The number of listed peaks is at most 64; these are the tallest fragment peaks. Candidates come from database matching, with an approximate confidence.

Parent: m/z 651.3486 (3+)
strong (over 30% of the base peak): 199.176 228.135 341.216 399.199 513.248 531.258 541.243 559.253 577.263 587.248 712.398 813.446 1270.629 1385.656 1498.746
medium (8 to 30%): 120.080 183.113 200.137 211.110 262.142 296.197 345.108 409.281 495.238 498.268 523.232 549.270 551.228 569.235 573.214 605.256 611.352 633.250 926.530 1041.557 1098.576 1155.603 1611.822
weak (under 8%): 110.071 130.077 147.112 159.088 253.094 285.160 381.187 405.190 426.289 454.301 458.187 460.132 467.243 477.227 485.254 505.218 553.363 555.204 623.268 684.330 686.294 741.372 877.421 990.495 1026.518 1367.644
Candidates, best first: {"LNLILDDGGDLTTLVHDK": "high, 99%"}
Mods: none
Formula: C85H142N22O30
Calculated mass: 1951.0262 Da
Precursor mass error: -1.2 ppm
Bond coverage: 16 of 17
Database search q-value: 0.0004
Order not fixed by the main ion series: L1-N2
Explained peaks: 110.071 Imm-H, 147.112 y1, 200.137 a2, 211.110 b2-NH3, 228.135 b2, 253.094 internal-HD, 262.142 y2, 341.216 b3, 381.187 y3-H2O, 399.199 y3, 454.301 b4, 498.268 y4, 611.352 y5, 684.330 y13-H2O++, 712.398 y6, 813.446 y7, 926.530 y8, 1026.518 b10, 1041.557 y9, 1098.576 y10, 1155.603 y11, 1270.629 y12, 1367.644 y13-H2O, 1385.656 y13, 1498.746 y14, 1611.822 y15

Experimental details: enzyme=trypsin.